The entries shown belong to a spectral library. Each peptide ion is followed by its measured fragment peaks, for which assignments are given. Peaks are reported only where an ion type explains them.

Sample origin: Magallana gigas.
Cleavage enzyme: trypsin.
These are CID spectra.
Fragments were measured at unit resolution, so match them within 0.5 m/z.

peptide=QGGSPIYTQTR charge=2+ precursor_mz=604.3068
276.29=10 y2
313.24=19 b4-NH3
330.27=24 b4
404.33=29 y3
439.85=90 y7^2
505.27=105 y4
523.21=77 b6-NH3
540.38=13 b6
595.55=1000 precursor-H2O^2
668.40=152 y5
669.60=33 y5+i
686.46=38 b7-NH3
878.53=133 y7
879.57=53 y7+i
Match confidence: 0.99

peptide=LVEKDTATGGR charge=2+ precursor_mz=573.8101
185.20=85 a2
289.25=72 y3
342.23=45 b3
373.29=29 y4-NH3
390.30=185 y4
391.40=27 y4+i
403.34=162 y8^2
461.35=173 y5
462.34=29 y5+i
467.99=567 y9^2
470.29=34 b4
517.57=317 y10^2
562.36=546 y6
563.48=116 y6+i
564.87=391 precursor-H2O^2
567.42=20 b5-H2O
585.34=76 b5
586.43=18 b5+i
659.37=52 y7-H2O
660.48=22 y7-H2O+i
677.42=1000 y7
678.45=236 y7+i
686.43=44 b6
757.39=43 b7
787.48=19 y8-H2O
805.50=400 y8
806.55=125 y8+i
858.54=29 b8
916.54=49 y9-H2O
934.54=503 y9
935.52=185 y9+i
Match confidence: 0.99

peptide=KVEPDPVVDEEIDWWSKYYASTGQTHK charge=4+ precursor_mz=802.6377
570.37=205 y5
758.52=460 y7
759.37=174 y7+i
765.59=168 b7
829.58=235 y8
872.10=292 y14^2
929.46=217 y15^2
951.39=1000 y24^3
985.90=181 y16^2
1027.38=727 b17^2 or y26^3
1108.63=767 b10 or b18^2
1115.26=192 y18^2
1172.74=366 y19^2
1190.23=384 b19^2
1222.13=227 y20^2
Match confidence: 0.99